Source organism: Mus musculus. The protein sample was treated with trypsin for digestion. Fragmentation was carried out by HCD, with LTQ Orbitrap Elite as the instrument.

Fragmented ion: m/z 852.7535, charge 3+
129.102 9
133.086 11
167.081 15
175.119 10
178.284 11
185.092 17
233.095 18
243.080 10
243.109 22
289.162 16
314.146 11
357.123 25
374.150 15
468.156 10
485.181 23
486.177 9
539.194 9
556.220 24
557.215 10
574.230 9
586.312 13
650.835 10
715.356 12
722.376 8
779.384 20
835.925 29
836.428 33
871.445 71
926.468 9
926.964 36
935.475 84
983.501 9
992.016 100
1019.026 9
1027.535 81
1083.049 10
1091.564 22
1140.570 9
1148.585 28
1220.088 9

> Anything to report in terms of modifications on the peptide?
None to report.

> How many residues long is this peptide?
Residues: 21.

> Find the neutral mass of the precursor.
The neutral mass is 2555.239 Da, from (m/z − 1.00728) × 3.

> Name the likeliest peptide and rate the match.
EMNQALQALQEENRLLQEENR
How sure: 99%

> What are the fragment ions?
[(175.119, "y1"), (233.095, "a2"), (243.080, "b2-H2O"), (243.109, "int NQ"), (289.162, "y2"), (314.146, "int NQA"), (357.123, "b3-H2O"), (374.150, "int MNQ"), (485.181, "b4-H2O"), (556.220, "b5-H2O"), (574.230, "b5"), (586.312, "y9++"), (650.835, "y10++"), (715.356, "y11++"), (779.384, "y12++"), (835.925, "y13++"), (836.428, "y13++ M+1"), (871.445, "y14++"), (926.468, "y15-H2O++"), (926.964, "y15-NH3++"), (935.475, "y15++"), (983.501, "y16-NH3++"), (992.016, "y16++"), (1019.026, "y17-NH3++"), (1027.535, "y17++"), (1083.049, "y18-NH3++"), (1091.564, "y18++"), (1148.585, "y19++")]

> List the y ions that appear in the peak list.
y1, y2, y9, y10, y11, y12, y13, y14, y15, y16, y17, y18 and y19.

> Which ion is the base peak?
Peak at m/z 992.016, assigned y16++: the last 16 residues (LQALQEENRLLQEENR), charge 2+.

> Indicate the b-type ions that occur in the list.
b5.

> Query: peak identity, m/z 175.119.
The signal at m/z 175.119 is annotated y1: the last residue (R), charge 1+.